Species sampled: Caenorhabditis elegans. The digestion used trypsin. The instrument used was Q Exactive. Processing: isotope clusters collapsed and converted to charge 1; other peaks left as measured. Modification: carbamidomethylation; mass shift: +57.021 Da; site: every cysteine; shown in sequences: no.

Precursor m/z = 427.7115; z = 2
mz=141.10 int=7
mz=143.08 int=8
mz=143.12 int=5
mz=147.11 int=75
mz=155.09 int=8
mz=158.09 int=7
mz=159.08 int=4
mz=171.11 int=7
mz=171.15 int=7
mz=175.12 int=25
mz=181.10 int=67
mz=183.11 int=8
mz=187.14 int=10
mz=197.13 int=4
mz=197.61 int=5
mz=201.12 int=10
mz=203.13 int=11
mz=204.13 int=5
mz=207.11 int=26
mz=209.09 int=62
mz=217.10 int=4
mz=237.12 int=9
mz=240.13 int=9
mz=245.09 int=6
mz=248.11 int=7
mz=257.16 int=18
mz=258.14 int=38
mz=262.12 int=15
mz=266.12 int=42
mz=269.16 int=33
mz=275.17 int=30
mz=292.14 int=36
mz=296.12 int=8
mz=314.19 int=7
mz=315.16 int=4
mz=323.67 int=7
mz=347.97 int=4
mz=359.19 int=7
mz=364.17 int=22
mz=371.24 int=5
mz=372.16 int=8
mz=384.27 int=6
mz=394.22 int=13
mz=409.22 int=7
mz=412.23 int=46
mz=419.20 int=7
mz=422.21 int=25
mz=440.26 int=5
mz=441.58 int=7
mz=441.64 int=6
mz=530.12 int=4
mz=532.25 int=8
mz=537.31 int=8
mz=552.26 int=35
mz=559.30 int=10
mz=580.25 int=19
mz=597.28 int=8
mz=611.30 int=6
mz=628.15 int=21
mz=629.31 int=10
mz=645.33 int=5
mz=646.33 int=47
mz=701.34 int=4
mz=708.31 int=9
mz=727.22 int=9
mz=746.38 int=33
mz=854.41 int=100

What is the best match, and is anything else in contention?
{"[Gln->pyro-Glu]-QPSFHQK": 0.99}

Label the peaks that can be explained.
854.41 = prec, 147.11 = y1, 181.10 = a2, 209.09 = b2, 646.33 = y5, 412.23 = y3, 258.14 = y2-17, 552.26 = a5, 275.17 = y2, 580.25 = b5, 257.16 = y2-18, 394.22 = y3-18, 629.31 = y5-17, 559.30 = y4, 708.31 = b6, 296.12 = b3, 597.28 = int PSFHQ, 323.67 = y5^2, 419.20 = prec-17^2, 315.16 = y5-17^2

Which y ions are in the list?
y1, y2, y3, y4 and y5.

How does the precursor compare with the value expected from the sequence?
+0.2 ppm, based on a calculated m/z of 427.7114.